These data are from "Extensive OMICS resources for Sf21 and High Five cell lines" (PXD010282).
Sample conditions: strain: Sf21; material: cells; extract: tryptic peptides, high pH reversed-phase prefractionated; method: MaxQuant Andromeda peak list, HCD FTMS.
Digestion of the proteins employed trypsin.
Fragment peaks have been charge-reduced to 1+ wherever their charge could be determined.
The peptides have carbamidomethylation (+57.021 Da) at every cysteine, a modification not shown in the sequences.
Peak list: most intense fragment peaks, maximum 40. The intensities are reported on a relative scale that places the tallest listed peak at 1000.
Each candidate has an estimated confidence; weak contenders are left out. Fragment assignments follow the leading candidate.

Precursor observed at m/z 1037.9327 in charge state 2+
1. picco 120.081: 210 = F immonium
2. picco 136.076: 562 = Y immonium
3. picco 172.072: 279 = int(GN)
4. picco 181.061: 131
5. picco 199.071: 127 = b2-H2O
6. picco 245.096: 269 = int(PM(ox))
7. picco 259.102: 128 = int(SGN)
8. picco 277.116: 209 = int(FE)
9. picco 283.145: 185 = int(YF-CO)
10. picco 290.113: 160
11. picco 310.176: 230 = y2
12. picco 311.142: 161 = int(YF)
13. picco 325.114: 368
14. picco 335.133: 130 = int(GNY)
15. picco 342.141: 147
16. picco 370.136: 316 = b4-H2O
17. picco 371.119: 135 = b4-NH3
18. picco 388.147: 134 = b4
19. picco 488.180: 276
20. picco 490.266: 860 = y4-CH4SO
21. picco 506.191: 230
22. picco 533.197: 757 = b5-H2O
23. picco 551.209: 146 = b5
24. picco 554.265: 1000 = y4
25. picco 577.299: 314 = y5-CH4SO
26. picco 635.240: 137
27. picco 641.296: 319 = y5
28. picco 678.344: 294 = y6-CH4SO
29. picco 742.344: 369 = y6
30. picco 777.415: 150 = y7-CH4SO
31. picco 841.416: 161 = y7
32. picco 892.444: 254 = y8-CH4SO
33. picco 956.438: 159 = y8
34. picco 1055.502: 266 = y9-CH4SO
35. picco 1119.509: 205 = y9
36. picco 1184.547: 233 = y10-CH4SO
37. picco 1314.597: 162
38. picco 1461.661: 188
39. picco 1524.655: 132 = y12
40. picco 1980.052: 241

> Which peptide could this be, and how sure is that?
ESGNYFEEYDVTSPM(ox)YK, 99%

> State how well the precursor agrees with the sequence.
The m/z should be 1037.9330 in theory, so the error is -0.2 ppm.

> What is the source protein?
SFRICE_007904 (SFRICE_007904, A0A2H1VU82, Spodoptera frugiperda), residues 171 to 187; number of other genes with the same peptide: 1.

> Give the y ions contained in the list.
y2, y4, y5, y6, y7, y8, y9 and y12.